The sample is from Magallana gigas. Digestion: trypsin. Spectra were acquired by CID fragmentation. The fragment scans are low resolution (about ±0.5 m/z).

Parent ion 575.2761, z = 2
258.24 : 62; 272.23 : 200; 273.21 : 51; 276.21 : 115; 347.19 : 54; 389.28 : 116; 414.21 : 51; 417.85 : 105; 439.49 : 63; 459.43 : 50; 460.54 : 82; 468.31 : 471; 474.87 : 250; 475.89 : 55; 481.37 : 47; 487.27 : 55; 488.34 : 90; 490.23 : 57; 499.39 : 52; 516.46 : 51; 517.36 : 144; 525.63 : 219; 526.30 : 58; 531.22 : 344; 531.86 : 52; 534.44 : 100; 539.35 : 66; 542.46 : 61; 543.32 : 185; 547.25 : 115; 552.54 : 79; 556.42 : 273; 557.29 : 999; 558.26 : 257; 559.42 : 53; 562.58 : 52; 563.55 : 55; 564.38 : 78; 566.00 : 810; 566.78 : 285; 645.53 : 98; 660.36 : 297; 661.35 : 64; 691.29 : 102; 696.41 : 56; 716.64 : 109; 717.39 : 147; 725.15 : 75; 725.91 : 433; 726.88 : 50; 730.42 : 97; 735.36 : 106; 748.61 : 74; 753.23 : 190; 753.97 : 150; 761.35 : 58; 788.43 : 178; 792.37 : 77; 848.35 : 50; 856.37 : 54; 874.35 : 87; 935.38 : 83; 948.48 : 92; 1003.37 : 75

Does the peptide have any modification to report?
Yes, the peptide bears oxidation on M3.

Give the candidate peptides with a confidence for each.
VDM[Oxidation]QGDVIEK 99%

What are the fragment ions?
y2-H2O: 258.24
y2: 276.21
y3: 389.28
y8(2+): 468.31
y4: 488.34
b4: 490.23
b5: 547.25
parent-H2O(2+): 566.00
y6: 660.36
y6 iso1: 661.35
b7: 761.35
y7: 788.43
b8-H2O: 856.37
b8: 874.35
y8: 935.38
b9: 1003.37

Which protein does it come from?
Class II aldolase/adducin N-terminal domain-containing protein (A0A8W8IMS4), residues 177 to 186; it is shared, with other genes numbering 1.

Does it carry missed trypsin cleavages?
Missed sites: 0.

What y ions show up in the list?
y2, y3, y4, y6, y7 and y8.